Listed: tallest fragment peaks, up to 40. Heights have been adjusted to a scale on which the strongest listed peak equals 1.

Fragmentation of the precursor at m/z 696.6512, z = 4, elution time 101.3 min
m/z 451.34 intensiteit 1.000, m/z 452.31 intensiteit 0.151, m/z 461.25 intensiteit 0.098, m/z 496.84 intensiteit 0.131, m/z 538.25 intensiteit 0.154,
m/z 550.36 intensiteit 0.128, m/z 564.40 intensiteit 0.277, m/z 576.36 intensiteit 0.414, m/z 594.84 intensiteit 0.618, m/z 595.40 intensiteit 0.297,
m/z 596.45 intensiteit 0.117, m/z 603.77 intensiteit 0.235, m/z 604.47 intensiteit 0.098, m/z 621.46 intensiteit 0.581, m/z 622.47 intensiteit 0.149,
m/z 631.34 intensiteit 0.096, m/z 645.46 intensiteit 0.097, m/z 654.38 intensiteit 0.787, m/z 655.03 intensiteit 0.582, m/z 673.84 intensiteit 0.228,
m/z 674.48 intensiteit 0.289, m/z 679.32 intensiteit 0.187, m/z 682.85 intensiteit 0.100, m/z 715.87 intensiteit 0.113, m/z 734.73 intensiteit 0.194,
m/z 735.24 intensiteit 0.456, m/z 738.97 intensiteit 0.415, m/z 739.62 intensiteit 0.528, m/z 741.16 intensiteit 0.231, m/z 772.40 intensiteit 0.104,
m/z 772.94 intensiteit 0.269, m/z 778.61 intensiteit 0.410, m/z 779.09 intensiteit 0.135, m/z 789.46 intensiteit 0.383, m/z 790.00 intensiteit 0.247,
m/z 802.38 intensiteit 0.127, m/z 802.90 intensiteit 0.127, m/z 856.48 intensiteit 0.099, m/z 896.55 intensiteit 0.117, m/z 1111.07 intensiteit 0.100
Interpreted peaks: y1 451.34, y1 13C 452.31, y2 564.40, y3 621.46, y3 13C 622.47, b11-H2O++ 673.84, b11++ 682.85, y12++ 738.97, y13++ 789.46, y15++ 896.55, b20++ 1111.07
Best match: (+304.21)-AM(+15.99)LGDIATLTGGTVIAEEVGLK(+304.21)
Match confidence: 90%
Alternatives: none
Formula: C110[13C]14H213N25[15N]4O39S
Mass error: +3.9 ppm
Bond coverage: 7 of 21
Source protein: Chaperonin GroEL (groEL, A0A291QDT9)
Taxon: Streptomyces formicae
Order taken from the database: A1-A7, T8-L9, G12-V19

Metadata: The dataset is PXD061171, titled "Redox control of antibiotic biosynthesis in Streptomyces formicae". The sample material stems from Streptomyces formicae. Sample details: material: whole-cell biomass; medium: SFM agar; time: 5 days growth. The protease used was trypsin. The measurements used Orbitrap Eclipse as the mass spectrometer and CID for fragmentation. Fragment masses are of low resolution, good to about 0.5 m/z.